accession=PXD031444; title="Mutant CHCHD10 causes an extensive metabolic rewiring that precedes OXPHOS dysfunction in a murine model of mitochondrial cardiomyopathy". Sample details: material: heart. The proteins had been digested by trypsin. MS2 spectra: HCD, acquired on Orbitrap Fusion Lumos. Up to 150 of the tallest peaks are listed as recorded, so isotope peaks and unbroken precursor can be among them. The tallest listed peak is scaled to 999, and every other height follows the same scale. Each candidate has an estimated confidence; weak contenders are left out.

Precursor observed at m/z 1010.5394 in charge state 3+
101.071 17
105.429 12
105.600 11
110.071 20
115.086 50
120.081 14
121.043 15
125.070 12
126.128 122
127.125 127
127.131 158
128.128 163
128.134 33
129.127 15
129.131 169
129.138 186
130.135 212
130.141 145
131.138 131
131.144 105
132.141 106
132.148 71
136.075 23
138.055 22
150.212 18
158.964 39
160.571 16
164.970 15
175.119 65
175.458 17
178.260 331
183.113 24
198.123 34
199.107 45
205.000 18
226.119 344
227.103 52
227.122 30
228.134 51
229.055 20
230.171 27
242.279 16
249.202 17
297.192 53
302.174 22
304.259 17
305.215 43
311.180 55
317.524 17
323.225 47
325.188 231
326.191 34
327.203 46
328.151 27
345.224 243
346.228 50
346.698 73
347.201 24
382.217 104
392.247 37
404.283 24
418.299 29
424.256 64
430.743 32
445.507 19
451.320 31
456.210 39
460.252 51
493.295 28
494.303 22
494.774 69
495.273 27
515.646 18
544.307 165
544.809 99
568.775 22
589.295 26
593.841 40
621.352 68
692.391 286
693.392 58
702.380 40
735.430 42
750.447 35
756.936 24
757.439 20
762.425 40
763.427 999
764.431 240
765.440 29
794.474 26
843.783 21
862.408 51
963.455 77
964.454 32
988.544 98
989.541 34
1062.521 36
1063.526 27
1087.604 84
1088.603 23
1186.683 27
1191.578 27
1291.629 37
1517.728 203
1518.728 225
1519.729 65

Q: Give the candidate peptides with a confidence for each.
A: (tmtpro)-STQAAPQVVLNVPETQVTC(cam)LEN(deam)GLR [confident, 99%]

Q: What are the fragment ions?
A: 101.071 imm. Q; 126.128 tag reporter; 127.125 tag reporter; 127.131 tag reporter; 128.128 tag reporter; 128.134 tag reporter; 129.127 tag reporter; 129.131 tag reporter; 129.138 tag reporter; 130.135 tag reporter; 130.141 tag reporter; 131.138 tag reporter; 131.144 tag reporter; 132.141 tag reporter; 132.148 tag reporter; 175.119 y1; 198.123 PQ-CO internal; 199.107 PE-CO internal; 226.119 PQ internal; 227.103 PE internal; 227.122 PQ internal iso1; 228.134 QV internal; 305.215 whole tag; 325.188 PQV internal; 326.191 PQV internal iso1; 327.203 QVV internal; 328.151 PET internal; 345.224 y3; 346.228 y3 iso1; 392.247 b1; 424.256 PQVV internal; 456.210 PETQ internal; 460.252 y4; 493.295 b2; 589.295 y5; 621.352 b3; 692.391 b4; 693.392 b4 iso1; 702.380 y6; 735.430 a5; 763.427 b5; 764.431 b5 iso1; 765.440 b5 iso2; 862.408 y7; 963.455 y8; 964.454 y8 iso1; 988.544 b7; 989.541 b7 iso1; 1062.521 y9; 1063.526 y9 iso1; 1087.604 b8; 1088.603 b8 iso1; 1186.683 b9; 1291.629 y11; 1517.728 y13; 1518.728 y13 iso1; 1519.729 y13 iso2

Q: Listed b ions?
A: b1, b2, b3, b4, b5, b7, b8 and b9.

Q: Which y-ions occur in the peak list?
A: y1, y3, y4, y5, y6, y7, y8, y9, y11 and y13.

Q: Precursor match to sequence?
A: Calculated m/z: 1010.5347; error: +4.6 ppm.